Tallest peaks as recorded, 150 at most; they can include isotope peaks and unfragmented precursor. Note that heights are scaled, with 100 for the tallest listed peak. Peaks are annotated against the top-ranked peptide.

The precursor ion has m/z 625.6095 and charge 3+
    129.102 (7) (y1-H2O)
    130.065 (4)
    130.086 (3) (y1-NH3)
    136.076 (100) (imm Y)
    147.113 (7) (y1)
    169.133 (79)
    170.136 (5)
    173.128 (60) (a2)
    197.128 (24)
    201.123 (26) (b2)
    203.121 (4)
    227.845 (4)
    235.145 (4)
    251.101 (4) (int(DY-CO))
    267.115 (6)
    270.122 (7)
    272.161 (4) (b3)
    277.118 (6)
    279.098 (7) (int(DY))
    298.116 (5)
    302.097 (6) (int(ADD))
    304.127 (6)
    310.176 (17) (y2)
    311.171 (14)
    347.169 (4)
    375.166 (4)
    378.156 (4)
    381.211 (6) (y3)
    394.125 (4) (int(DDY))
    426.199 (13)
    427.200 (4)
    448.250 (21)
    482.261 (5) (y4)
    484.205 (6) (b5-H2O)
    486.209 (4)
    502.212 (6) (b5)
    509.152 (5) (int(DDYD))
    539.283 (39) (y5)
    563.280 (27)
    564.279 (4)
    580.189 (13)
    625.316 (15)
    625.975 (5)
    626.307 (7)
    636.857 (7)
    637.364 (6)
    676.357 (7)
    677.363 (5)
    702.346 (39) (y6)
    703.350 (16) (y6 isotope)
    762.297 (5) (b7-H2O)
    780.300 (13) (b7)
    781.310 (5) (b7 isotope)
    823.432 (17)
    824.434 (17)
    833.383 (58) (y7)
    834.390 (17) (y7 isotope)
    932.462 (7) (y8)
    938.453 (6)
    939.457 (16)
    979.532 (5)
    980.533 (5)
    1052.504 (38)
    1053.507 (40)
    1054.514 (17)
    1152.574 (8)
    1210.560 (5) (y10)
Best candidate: SLADDYDYVMYGTAYK (near certain, 99%)
Elemental formula: C85H119N17O29S | Calculated mass: 1873.8080 Da | Matched intensity: 49% | Bonds covered: 13 of 15 | Species: Saccharomyces cerevisiae | Order not fixed by the main ion series: S1-L2

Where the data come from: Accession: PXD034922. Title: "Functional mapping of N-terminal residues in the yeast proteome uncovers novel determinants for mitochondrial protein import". Sample source (organism): Saccharomyces cerevisiae. Conditions of this sample: strain: BY4741; material: cells; genotype: ARD1-protein A tagged; treatment: bait Ard1p (NatA); extract: IgG affinity purification of translating ribosomes (sel-TRAP). The digest was prepared with trypsin. Instrument: Q Exactive (fragmentation by HCD).